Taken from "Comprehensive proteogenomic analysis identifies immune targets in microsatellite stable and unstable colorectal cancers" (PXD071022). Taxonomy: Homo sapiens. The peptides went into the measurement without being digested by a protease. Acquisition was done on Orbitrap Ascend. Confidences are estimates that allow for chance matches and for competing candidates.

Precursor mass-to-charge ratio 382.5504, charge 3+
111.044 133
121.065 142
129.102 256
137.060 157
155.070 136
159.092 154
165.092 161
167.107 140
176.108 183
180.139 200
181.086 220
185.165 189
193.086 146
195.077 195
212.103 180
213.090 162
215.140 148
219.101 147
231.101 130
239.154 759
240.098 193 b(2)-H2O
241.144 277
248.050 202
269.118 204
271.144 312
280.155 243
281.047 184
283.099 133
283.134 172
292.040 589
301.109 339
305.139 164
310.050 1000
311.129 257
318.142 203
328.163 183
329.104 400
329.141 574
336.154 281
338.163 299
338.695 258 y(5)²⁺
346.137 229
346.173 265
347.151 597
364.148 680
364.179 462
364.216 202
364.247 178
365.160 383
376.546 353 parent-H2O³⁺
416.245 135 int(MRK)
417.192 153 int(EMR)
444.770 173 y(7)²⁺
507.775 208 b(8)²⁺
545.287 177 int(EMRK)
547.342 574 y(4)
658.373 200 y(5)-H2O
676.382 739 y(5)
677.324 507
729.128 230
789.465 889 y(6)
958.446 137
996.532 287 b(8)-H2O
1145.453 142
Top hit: QEVLEMRKI, high, 99%
Molecular formula: C49H88N14O15S; Monoisotopic mass: 1144.6274 Da; Matched intensity: 24%; Backbone bonds with an ion: 5 of 8; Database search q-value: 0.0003; Protein's organism: Homo sapiens